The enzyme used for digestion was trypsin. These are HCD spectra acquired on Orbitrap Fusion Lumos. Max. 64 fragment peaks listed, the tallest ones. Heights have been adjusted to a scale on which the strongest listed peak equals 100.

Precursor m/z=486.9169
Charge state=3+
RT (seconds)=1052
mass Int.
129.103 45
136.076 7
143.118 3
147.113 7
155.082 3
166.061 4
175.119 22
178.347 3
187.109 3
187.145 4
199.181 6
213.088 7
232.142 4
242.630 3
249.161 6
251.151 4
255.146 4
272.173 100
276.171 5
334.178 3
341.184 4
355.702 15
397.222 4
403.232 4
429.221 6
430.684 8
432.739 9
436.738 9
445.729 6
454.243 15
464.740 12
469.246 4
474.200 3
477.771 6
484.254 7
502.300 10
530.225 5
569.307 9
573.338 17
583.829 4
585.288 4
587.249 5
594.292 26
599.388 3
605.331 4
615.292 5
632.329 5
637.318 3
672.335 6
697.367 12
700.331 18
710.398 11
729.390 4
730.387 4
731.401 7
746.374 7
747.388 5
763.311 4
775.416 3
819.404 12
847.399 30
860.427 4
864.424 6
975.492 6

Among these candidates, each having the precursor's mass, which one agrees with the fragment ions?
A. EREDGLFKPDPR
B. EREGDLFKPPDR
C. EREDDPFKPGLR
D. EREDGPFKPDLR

A: EREDGLFKPDPR.

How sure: 99%
Labelled peaks: {"y1": 175.12, "y4 2+": 242.63, "y2-NH3": 255.15, "y2": 272.17, "internal-KPD": 341.18, "y4": 484.25, "b4": 530.23, "b10-H2O 2+": 585.29, "b5": 587.25, "b10 2+": 594.29, "a6": 672.34, "b6": 700.33, "a7": 819.40, "b7": 847.40, "b8": 975.49}